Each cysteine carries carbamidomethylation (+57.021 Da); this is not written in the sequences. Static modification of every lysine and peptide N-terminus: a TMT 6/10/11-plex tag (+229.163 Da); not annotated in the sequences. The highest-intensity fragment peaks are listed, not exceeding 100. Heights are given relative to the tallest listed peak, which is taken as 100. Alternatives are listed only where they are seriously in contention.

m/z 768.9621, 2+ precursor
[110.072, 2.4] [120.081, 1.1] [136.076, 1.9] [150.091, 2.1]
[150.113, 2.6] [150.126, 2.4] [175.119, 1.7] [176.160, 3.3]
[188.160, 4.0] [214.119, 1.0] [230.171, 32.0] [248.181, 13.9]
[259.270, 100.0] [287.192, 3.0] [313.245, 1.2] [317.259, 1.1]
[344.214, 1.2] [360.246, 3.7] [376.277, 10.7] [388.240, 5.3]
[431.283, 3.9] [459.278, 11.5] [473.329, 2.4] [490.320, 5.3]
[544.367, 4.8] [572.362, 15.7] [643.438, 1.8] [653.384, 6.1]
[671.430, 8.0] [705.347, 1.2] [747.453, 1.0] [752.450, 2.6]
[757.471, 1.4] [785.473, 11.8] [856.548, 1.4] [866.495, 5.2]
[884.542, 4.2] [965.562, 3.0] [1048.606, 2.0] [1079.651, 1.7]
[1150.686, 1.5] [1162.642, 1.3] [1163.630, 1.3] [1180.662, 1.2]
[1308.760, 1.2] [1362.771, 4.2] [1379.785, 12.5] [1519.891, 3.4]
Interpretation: GTALVNVYNK
How sure: firm
Chemical formula: C64[13C]8H119N15[15N]2O19 | Calculated monoisotopic mass: 1535.9077 Da | Error: +1.3 ppm | Bonds covered: 9 of 9 | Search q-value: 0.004 | Source protein: Chaperonin GroEL (groEL, P28598) | Location: 414-423 | Cleavage: one end was not made by the enzyme
Peak identities:
  136.08 imm(Y)
  230.17 whole tag
  287.19 b1
  360.25 a2
  376.28 y1
  388.24 b2
  431.28 a3
  459.28 b3
  490.32 y2
  544.37 a4
  572.36 b4
  643.44 a5
  653.38 y3
  671.43 b5
  752.45 y4
  785.47 b6
  856.55 a7
  866.50 y5
  884.54 b7
  965.56 y6

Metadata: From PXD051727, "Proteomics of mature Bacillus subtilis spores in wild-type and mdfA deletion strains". The sample originates from Bacillus subtilis PY79. Sample details: strain: PY79; material: mature spores; extract: high pH reversed-phase peptide fraction; fraction: 6. Proteins were proteolysed with trypsin. Acquired on Orbitrap Fusion.